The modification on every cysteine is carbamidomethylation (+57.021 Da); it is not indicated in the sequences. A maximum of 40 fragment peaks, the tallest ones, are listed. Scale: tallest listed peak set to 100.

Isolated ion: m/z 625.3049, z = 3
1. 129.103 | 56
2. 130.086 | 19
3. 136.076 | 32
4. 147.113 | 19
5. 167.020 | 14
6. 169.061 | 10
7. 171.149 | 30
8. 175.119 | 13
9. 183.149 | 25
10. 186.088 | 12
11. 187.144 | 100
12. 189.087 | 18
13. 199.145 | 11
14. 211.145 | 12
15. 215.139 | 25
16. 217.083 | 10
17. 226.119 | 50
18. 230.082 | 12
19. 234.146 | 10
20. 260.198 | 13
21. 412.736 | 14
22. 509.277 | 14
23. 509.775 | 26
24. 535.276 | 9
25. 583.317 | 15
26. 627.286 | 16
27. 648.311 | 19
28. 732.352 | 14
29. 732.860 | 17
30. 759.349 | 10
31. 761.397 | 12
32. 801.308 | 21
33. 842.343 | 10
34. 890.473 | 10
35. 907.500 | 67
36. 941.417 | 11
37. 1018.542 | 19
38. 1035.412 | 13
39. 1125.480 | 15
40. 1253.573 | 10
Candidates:
* ANPQPIKDADAW(+31.99)EATSK | 0.35
Ion assignments: 129.10: y1-H2O, 130.09: y1-NH3, 147.11: y1, 732.86: y13(2+)+i, 627.29: y11(2+), 1125.48: y10, 732.35: y13(2+), 186.09: b2, 169.06: b2-NH3, 234.15: y2, 1253.57: y11, 535.28: y5

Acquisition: Protease for the digest: trypsin. Note that the data were acquired on Q Exactive with HCD fragmentation.